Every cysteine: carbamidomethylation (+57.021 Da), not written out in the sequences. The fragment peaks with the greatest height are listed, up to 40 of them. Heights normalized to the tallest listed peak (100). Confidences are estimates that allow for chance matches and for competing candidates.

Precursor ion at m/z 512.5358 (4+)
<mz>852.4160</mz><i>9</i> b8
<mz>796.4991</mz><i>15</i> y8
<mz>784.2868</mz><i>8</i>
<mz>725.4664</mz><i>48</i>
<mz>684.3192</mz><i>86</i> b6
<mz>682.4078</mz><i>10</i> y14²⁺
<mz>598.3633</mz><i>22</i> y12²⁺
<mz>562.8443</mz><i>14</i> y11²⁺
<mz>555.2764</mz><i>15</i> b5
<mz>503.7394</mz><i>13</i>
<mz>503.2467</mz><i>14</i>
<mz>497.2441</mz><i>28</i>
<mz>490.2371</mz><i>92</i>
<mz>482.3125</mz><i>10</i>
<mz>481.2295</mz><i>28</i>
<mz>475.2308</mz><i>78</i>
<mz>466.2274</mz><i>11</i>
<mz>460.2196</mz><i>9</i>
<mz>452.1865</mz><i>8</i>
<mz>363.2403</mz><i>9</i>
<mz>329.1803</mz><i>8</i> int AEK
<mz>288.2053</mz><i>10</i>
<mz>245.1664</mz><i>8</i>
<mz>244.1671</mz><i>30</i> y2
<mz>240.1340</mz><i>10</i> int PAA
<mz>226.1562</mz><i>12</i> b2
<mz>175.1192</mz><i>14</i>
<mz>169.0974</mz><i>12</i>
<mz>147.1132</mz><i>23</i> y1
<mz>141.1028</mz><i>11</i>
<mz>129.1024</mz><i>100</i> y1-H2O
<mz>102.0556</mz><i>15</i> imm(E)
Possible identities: {"KPAEEEPAAEKAPAAGKKPK": "good"}
Elemental formula: C90H151N25O29
Calculated mass: 2046.1110 Da
Error: +1.5 ppm
Bond coverage: 8 of 19
Precursor neutral mass: 2046.114 Da

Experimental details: Proteins were digested with trypsin. Spectrometer: Q Exactive.